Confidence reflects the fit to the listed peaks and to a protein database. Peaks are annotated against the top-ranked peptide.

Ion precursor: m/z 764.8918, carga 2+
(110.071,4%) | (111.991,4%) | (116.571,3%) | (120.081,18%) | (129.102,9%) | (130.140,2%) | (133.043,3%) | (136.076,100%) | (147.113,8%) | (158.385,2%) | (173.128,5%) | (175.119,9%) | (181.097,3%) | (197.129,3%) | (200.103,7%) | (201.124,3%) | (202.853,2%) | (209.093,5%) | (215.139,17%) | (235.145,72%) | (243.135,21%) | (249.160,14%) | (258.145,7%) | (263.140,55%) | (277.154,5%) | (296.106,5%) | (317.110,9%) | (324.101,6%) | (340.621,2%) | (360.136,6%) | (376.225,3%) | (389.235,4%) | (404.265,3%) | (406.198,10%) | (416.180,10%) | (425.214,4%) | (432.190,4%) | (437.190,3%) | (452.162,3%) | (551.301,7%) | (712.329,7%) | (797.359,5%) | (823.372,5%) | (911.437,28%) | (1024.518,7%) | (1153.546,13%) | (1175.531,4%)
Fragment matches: [(147.113, "y1 +K"), (389.235, "y3 +IE"), (712.329, "y5 +C(cam)Y"), (911.437, "y7 +AQ"), (1024.518, "y8 +I"), (1153.546, "y9 +E"), (263.140, "b2 +VY"), (376.225, "b3 +L"), (129.102, "y1-H2O"), (258.145, "y2-H2O"), (823.372, "y6-NH3"), (235.145, "a2"), (200.103, "int. AQ"), (215.139, "int. LE-CO"), (243.135, "int. LE"), (249.160, "int. YL-CO"), (277.154, "int. YL"), (296.106, "int. C(cam)Y-CO"), (324.101, "int. C(cam)Y"), (360.136, "int. AQC(cam)"), (406.198, "int. YLE"), (437.190, "int. C(cam)YI"), (452.162, "int. QC(cam)Y"), (133.043, "imm. C(cam)"), (136.076, "imm. Y")]
Best candidate: VYLEIAQC(cam)YIEK - 99%
Elemental formula: C70H109N15O21S | Precursor error: +3.1 ppm | Explained intensity: 79% | Cleavages seen: 7 of 11 | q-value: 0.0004 | Source protein: TPR protein (TPE_1900, S6A8T2) | Order not fixed by the main ion series: V1-Y2, A6-Q7, C8-Y9, I10-E11

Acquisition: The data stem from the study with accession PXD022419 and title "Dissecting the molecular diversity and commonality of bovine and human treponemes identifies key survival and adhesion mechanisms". For digestion, trypsin was used. Acquired on Q Exactive.